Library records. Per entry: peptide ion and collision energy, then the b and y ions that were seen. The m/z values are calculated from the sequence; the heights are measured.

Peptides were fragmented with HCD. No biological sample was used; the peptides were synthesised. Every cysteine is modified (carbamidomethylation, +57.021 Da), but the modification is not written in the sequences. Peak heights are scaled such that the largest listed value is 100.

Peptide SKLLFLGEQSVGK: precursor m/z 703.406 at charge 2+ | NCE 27
147.1128 [4] [y1] 204.1343 [35] [y2] 216.1343 [78] [b2] 303.2027 [9] [y3] 329.2183 [52] [b3] 390.2347 [13] [y4] 442.3024 [48] [b4] 518.2933 [13] [y5]
589.3708 [30] [b5] 647.3359 [9] [y6] 659.8901 [9] [y12 2+] 702.4549 [39] [b6] 704.3574 [100] [y7] 817.4414 [70] [y8] 964.5098 [91] [y9] 1077.5939 [61] [y10]
1190.6780 [57] [y11] 1202.6780 [9] [b11]

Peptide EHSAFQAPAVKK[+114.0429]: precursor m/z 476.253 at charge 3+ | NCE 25
261.1557 [2] [y1] 267.1088 [6] [b2] 286.6268 [3] [b5 2+] 328.7081 [76] [y5 2+] 350.6561 [24] [b6 2+] 354.1408 [2] [b3] 364.2267 [5] [y6 2+] 386.1747 [9] [b7 2+]
389.2507 [9] [y2] 425.1779 [7] [b4] 488.3191 [10] [y3] 559.3562 [15] [y4] 572.2463 [25] [b5] 656.4090 [100] [y5] 700.3049 [36] [b6] 727.4461 [14] [y6]
771.3420 [24] [b7]

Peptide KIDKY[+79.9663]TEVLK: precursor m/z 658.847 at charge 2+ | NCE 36
147.1128 [100] [y1] 242.1863 [29] [b2] 260.1969 [86] [y2] 357.2133 [27] [b3] 359.2653 [18] [y3] 415.1964 [4] [b6 2+] 479.7177 [24] [b7 2+] 480.7437 [10] [y7 2+]
485.3082 [18] [b4] 488.3079 [10] [y4] 529.2519 [22] [b8 2+] 538.2572 [27] [y8 2+] 585.7939 [8] [b9 2+] 589.3555 [12] [y5] 594.7993 [12] [y9 2+] 728.3379 [8] [b5]
829.3856 [10] [b6] 832.3852 [27] [y6] 958.4282 [47] [b7] 960.4802 [27] [y7] 1057.4966 [73] [b8] 1075.5071 [65] [y8] 1170.5806 [27] [b9] 1188.5912 [29] [y9]

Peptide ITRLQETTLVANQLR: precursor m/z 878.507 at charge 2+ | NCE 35
175.1190 [100] [y1] 215.1390 [22] [b2] 288.2030 [16] [y2] 371.2401 [44] [b3] 416.2616 [9] [y3] 472.2640 [10] [b8 2+] 484.3242 [10] [b4] 528.8060 [9] [b9 2+]
530.3045 [13] [y4] 578.3402 [11] [b10 2+] 601.3416 [40] [y5] 612.3828 [10] [b5] 700.4100 [31] [y6] 734.9095 [7] [b13 2+] 741.4254 [29] [b6] 771.4415 [16] [y13 2+]
813.4941 [25] [y7] 821.9654 [14] [y14 2+] 842.4730 [8] [b7] 914.5418 [36] [y8] 943.5208 [27] [b8] 1015.5895 [74] [y9] 1056.6047 [44] [b9] 1144.6321 [51] [y10]
1155.6732 [39] [b10] 1226.7103 [25] [b11] 1272.6907 [53] [y11] 1340.7533 [24] [b12] 1385.7747 [46] [y12] 1468.8118 [11] [b13] 1581.8959 [11] [b14]

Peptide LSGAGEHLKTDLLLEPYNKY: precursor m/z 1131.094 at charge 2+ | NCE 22
310.1761 [5] [y2] 424.2191 [7] [y3] 515.2460 [2] [b6] 652.3049 [6] [b7] 684.3351 [100] [y5] 765.3890 [19] [b8] 789.4303 [6] [b15 2+] 813.3777 [27] [y6]
873.9749 [7] [y14 2+] 893.4839 [12] [b9] 919.4883 [5] [b17 2+] 926.4618 [13] [y7] 938.4962 [3] [y15 2+] 967.0069 [7] [y16 2+] 976.5098 [18] [b18 2+] 994.5316 [3] [b10]
1002.5255 [4] [y17 2+] 1031.0363 [21] [y18 2+] 1039.5459 [8] [y8] 1040.5573 [88] [b19 2+] 1074.5522 [3] [y19 2+] 1109.5586 [31] [b11] 1152.6299 [19] [y9] 1222.6426 [9] [b12]
1267.6569 [5] [y10] 1335.7267 [12] [b13] 1368.7046 [7] [y11] 1448.8108 [20] [b14] 1496.7996 [7] [y12] 1577.8534 [56] [b15] 1609.8835 [4] [y13] 1837.9695 [4] [b17]

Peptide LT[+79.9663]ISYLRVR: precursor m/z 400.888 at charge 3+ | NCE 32
175.1190 [51] [y1] 274.1874 [9] [y2] 353.7216 [17] [y5 2+] 397.2376 [100] [y6 2+] 430.2885 [5] [y3] 453.7796 [97] [y7 2+] 543.3726 [11] [y4] 706.4359 [5] [y5]
793.4679 [22] [y6]

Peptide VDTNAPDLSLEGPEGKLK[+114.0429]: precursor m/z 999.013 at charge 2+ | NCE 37
215.1026 [24] [b2] 316.1503 [12] [b3] 430.1932 [8] [b4] 501.2303 [24] [b5] 502.3347 [20] [y3] 559.3562 [39] [y4] 785.4516 [40] [y6] 826.3941 [4] [b8]
842.4730 [100] [y7] 913.4261 [4] [b9] 971.5156 [31] [y8] 1084.5997 [23] [y9] 1171.6317 [32] [y10] 1284.7158 [11] [y11] 1399.7427 [7] [y12] 1496.7955 [40] [y13]
1567.8326 [4] [y14]

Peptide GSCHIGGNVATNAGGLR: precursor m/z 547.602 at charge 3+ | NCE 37
145.0608 [4] [b2] 175.1190 [26] [y1] 288.2030 [3] [y2] 345.2245 [11] [y3] 392.1638 [7] [b8 2+] 402.2459 [60] [y4] 441.6980 [7] [b9 2+] 442.1503 [24] [b4]
473.2831 [50] [y5] 477.2165 [1] [b10 2+] 555.2344 [30] [b5] 587.3260 [59] [y6] 612.2559 [10] [b6] 669.2773 [11] [b7] 688.3737 [100] [y7] 759.4108 [43] [y8]
783.3203 [74] [b8] 858.4792 [2] [y9] 882.3887 [19] [b9] 953.4258 [6] [b10] 1086.5651 [1] [y12]

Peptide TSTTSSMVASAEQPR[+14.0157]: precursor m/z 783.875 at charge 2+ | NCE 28
189.0870 [5] [b2] 189.1346 [2] [y1] 286.1874 [15] [y2] 290.1347 [1] [b3] 391.1823 [1] [b4] 414.2459 [10] [y3] 543.2885 [13] [y4] 565.2464 [1] [b6]
614.3256 [18] [y5] 696.2869 [2] [b7] 701.3577 [55] [y6] 772.3948 [100] [y7] 795.3553 [2] [b8] 866.3924 [1] [b9] 871.4632 [73] [y8] 1002.5037 [33] [y9]
1089.5358 [42] [y10] 1176.5677 [31] [y11] 1277.6155 [13] [y12] 1378.6631 [2] [y13]

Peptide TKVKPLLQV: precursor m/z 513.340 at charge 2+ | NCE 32
118.0863 [100] [y1] 230.1499 [82] [b2] 246.1448 [46] [y2] 329.2183 [57] [b3] 359.2289 [14] [y3] 390.7707 [19] [b7 2+] 457.3133 [24] [b4] 462.8157 [11] [y8 2+]
569.3657 [72] [y5] 667.4501 [27] [b6] 697.4607 [50] [y6] 780.5342 [95] [b7] 796.5291 [85] [y7] 908.5928 [19] [b8]

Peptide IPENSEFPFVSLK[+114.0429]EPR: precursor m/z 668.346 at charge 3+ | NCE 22
175.1190 [2] [y1] 211.1441 [3] [b2] 272.1717 [39] [y2] 322.1797 [7] [y4 2+] 340.1867 [2] [b3] 378.7218 [14] [y5 2+] 401.2143 [25] [y3] 422.2378 [43] [y6 2+]
454.2296 [1] [b4] 471.7720 [20] [y7 2+] 541.2617 [1] [b5] 593.8326 [23] [y9 2+] 643.3522 [70] [y4] 667.3668 [5] [y10 2+] 670.3043 [10] [b6] 756.4363 [26] [y5]
775.4041 [3] [y12 2+] 801.9117 [7] [b13 2+] 817.3727 [55] [b7] 832.4255 [4] [y13 2+] 843.4683 [100] [y6] 866.4330 [10] [b14 2+] 896.9468 [7] [y14 2+] 914.4254 [1] [b8]
942.5367 [25] [y7] 945.4733 [12] [y15 2+] 1061.4939 [50] [b9] 1089.6051 [6] [y8] 1160.5623 [20] [b10] 1186.6578 [4] [y9] 1247.5942 [5] [b11] 1360.6783 [3] [b12]